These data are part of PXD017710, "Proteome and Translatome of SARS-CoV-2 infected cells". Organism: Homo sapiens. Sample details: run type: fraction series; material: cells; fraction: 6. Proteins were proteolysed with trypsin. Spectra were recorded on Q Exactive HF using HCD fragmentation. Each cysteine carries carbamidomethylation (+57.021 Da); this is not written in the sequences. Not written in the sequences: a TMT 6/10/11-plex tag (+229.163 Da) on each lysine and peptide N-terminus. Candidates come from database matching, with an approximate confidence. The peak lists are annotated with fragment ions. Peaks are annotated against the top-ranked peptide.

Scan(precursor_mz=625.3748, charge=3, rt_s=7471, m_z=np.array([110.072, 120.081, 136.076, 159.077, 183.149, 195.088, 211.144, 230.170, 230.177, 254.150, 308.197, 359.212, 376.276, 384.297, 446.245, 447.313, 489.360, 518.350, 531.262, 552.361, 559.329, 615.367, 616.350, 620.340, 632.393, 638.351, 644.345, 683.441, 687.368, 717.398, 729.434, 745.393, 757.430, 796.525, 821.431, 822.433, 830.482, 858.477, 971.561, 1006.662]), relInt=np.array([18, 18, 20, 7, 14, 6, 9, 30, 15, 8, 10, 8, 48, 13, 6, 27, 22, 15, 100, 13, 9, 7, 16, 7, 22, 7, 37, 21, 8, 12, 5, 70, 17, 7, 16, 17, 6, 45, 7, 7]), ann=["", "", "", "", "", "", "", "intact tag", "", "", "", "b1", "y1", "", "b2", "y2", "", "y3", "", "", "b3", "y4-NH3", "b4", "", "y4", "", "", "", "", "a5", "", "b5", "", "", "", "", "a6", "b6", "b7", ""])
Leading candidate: Q[Deamidated]SLGELIGTLNAAK
Conf.: secure
Theoretical neutral mass: 1873.0926 Da; Mass error: +5.3 ppm; Matched intensity: 44%; Cleavages seen: 11 of 13; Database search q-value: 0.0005; From protein: Triosephosphate isomerase (TPI1, P60174)